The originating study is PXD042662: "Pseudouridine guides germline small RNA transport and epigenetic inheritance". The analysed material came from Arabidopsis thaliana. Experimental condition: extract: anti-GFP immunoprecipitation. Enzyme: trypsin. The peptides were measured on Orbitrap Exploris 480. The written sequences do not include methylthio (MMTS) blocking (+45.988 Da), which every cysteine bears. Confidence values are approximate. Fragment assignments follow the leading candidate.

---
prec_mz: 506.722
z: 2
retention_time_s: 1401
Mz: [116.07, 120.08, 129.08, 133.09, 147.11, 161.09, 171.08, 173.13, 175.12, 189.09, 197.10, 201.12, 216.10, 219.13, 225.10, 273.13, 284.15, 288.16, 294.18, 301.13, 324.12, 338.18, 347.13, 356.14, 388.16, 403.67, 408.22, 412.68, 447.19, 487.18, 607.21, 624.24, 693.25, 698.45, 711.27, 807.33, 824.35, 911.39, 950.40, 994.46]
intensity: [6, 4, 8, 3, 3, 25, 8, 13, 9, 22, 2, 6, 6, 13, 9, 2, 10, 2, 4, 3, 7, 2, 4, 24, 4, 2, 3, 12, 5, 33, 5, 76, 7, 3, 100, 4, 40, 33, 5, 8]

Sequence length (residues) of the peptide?
8 amino acid residues.

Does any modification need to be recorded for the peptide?
No modifications to list.

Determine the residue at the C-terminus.
Arginine, i.e. R.

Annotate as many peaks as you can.
y1 +R 175.12, y2 +C 324.12, y3 +Y 487.18, y4 +H 624.24, y5 +S 711.27, y5(2+) 356.14, y6 +L 824.35, y6(2+) 412.68, y7 +S 911.39, b2 +TS 189.09, y4-NH3 607.21, y5-H2O(2+) 347.13, y6-NH3 807.33, y6-H2O(2+) 403.67, y7-H2O(2+) 447.19, b2-H2O 171.08, a2 161.09, internal-SL-CO 173.13, internal-SH-CO 197.10, internal-SL 201.12, internal-SH 225.10, internal-HY-CO 273.13, internal-SLS 288.16, internal-HY 301.13, internal-LSH 338.18, internal-SHY 388.16

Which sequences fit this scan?
TSLSHYCR
Posterior probability: 0.99

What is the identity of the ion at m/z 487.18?
m/z 487.18: y3, the last 3 residues (YCR), charge 1+.

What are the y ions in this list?
y1, y2, y3, y4, y5, y6 and y7.

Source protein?
Ribulose bisphosphate carboxylase large chain (rbcL, O03042), residues 278 to 285.

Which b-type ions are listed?
b2.